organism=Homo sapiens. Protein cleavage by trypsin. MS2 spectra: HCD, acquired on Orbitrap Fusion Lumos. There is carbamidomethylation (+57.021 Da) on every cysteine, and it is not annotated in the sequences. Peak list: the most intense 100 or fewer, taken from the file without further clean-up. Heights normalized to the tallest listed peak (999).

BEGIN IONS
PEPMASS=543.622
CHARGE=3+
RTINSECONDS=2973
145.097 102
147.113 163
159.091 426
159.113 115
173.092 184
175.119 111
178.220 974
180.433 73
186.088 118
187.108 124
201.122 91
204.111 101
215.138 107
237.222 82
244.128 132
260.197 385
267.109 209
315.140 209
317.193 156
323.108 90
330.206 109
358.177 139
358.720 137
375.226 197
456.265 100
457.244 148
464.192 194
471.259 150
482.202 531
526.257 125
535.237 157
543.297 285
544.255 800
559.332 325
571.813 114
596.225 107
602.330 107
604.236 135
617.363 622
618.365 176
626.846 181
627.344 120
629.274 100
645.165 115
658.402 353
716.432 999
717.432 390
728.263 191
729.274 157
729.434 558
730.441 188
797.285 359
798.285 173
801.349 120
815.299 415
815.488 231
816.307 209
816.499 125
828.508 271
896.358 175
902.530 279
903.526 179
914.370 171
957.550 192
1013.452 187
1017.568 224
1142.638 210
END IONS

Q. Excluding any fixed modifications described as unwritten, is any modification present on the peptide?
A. Yes, the peptide carries a diglycine remnant of ubiquitin on K11.

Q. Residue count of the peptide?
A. Length: 14 residues.

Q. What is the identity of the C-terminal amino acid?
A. Arginine, symbol R.

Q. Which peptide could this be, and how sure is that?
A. ATWQGQEVAVK(gg)AAR
Match probability: 0.99

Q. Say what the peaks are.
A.
y1	175.119
y3	317.193
y4	559.332
y5	658.402
y6	729.434
y7	828.508
y8	957.550
y10	1142.638
y10^2	571.813
b2	173.092
b7	801.349
y11-H2O^2	626.846
a2	145.097
W immonium	159.091
y11-H2O^2 13C	627.344
y6 13C	730.441

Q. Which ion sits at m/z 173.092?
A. The signal at m/z 173.092 corresponds to b2, namely the first 2 residues (AT), charge 1+.

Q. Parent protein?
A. Mitogen-activated protein kinase kinase kinase 21 (MAP3K21, Q5TCX8), residues 141 to 154.